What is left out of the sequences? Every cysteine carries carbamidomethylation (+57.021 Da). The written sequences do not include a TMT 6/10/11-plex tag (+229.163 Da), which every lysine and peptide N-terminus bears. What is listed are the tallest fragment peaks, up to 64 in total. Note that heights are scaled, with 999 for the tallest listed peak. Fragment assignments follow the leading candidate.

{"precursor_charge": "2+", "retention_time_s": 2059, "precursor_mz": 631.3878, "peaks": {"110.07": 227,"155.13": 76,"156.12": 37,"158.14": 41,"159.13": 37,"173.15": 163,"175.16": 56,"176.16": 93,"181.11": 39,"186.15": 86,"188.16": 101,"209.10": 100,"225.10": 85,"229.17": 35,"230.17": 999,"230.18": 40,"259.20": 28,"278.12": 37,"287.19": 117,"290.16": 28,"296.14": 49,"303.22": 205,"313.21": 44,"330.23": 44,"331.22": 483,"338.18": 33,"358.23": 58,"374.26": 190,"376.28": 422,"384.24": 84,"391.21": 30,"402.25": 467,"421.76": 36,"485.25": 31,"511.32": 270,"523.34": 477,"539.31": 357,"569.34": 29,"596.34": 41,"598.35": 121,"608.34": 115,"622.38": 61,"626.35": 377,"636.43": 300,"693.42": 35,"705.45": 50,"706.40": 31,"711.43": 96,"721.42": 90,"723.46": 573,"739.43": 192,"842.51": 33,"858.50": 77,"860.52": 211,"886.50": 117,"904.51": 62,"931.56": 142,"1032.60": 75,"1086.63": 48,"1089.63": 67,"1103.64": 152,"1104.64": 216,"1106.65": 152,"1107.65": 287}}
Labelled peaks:
imm H: 110.07
int AH-CO: 181.11
int AH: 209.10
int HS: 225.10
tag ion: 230.17
int AHS-H2O: 278.12
int AHS: 296.14
a1: 303.22
b1: 331.22
int HSL: 338.18
a2: 374.26
y1: 376.28
b2-H2O: 384.24
b2: 402.25
y5-H2O²⁺: 421.76
int HSLF: 485.25
a3: 511.32
y2: 523.34
b3: 539.31
a4: 598.35
b4-H2O: 608.34
precursor-H2O²⁺: 622.38
b4: 626.35
y3: 636.43
y4-H2O: 705.45
a5: 711.43
b5-H2O: 721.42
y4: 723.46
b5: 739.43
y5-H2O: 842.51
a6: 858.50
y5: 860.52
b6: 886.50
y6: 931.56
Leading candidate: TAHSLFK (confidence 99%)
Modified residues: only the fixed ones | Chemical formula: C53[13C]8H98N12[15N]2O14 | Bond coverage: 6 of 6 | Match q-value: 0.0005 | Observed mass: 1260.761 Da | Order not shown by the fragments: none

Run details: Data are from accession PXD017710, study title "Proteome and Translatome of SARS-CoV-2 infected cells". The biological material was derived from Homo sapiens. Conditions of this sample: run type: fraction series; material: cells; fraction: 7. Digestion was done with trypsin. Mass spectrometer Q Exactive HF, fragmentation HCD.